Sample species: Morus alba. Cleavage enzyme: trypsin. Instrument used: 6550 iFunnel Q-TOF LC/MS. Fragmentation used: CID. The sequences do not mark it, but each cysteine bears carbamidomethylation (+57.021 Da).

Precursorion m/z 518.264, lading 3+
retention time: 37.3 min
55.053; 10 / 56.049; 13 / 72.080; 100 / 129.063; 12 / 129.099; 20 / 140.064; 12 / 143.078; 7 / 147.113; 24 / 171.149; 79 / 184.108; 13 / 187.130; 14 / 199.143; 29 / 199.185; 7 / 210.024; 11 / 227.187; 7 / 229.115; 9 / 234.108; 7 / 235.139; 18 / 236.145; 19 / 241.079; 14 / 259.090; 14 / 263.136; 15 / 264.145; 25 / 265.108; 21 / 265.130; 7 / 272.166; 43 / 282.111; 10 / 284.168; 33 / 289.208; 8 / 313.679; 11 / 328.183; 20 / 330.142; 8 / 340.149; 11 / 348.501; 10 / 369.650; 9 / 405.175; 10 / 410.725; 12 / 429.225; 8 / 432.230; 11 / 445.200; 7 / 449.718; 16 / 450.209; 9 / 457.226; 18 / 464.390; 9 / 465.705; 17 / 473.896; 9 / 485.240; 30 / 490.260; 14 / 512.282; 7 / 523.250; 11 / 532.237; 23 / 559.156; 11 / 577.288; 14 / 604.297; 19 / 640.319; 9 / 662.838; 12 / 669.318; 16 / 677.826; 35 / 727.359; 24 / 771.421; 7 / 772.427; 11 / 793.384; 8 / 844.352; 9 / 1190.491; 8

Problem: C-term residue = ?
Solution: K, that is, lysine.

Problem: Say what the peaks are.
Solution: [(147.113, "y1"), (284.168, "y2"), (512.282, "y4"), (449.718, "y7 2+"), (677.826, "y11 2+"), (727.359, "y12 2+"), (485.240, "y12 3+"), (199.143, "b2"), (328.183, "b3"), (457.226, "b4"), (604.297, "y10-H2O 2+"), (669.318, "y11-NH3 2+"), (171.149, "a2"), (72.080, "V immonium")]

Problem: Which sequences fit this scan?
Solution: VVEEVVEEQVEHK
Confidence in the match: very high, 99%